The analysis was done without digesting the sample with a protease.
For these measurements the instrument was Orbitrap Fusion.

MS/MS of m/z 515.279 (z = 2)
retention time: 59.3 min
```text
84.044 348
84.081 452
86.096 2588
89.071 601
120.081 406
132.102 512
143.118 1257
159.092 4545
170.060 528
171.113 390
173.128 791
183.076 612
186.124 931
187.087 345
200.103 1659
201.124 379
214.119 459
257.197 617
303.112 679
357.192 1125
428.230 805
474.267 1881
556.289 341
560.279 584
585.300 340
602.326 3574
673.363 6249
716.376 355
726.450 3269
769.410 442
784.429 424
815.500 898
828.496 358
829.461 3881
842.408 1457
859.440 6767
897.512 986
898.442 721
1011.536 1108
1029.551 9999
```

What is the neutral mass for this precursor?
Computed: 1028.543 Da. Method: (m/z − 1.00728) × 2.

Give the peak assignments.
precursor (1029.551); y(7) (859.440); y(6) (673.363); immonium W (159.092); y(5) (602.326); immonium L/I (86.096); y(4) (474.267); internal AQ (200.103); y(7)-NH3 (842.408); a(2) (143.118); b(3) (357.192); b(4) (428.230); y(1) (132.102); b(7) (769.410); b(2) (171.113); immonium E-H2O (84.044); b(5) (556.289); y(5)-NH3 (585.300)

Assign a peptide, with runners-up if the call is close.
GLWAQGREL
Probability: 0.99
Next best: -